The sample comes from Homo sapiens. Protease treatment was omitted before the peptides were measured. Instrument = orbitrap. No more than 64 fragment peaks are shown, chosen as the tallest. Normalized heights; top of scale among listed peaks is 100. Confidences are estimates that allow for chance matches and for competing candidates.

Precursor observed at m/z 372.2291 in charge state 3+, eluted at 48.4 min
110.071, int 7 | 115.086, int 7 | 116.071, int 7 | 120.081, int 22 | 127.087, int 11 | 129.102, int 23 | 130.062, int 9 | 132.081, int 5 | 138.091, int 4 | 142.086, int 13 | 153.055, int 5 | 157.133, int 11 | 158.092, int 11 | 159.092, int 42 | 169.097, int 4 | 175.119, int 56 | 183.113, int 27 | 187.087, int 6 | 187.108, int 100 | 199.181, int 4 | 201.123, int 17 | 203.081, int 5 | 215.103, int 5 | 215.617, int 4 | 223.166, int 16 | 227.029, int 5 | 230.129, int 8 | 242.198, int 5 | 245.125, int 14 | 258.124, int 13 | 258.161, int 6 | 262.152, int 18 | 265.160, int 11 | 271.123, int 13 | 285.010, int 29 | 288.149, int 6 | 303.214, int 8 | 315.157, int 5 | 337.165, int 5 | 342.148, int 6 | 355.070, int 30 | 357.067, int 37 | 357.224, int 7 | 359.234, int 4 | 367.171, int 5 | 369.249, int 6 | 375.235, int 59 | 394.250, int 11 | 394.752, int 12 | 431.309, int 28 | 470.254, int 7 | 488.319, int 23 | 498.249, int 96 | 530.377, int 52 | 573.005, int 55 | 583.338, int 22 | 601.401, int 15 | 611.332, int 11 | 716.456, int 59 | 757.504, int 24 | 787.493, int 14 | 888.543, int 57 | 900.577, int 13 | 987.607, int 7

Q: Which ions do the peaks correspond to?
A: 158.092 = y1-NH3, 159.092 = immonium W, 175.119 = y1, 187.108 = a2, 215.103 = b2, 303.214 = y2, 394.250 = y6²⁺, 431.309 = y3, 530.377 = y4, 716.456 = y5, 787.493 = y6, 900.577 = y7

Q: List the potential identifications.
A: DVLAWVKKR (firm)

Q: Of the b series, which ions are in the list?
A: b2.

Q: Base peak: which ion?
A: m/z 187.108 represents a2, namely the first 2 residues (DV), charge 1+, minus CO.

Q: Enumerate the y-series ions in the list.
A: y1, y2, y3, y4, y5, y6 and y7.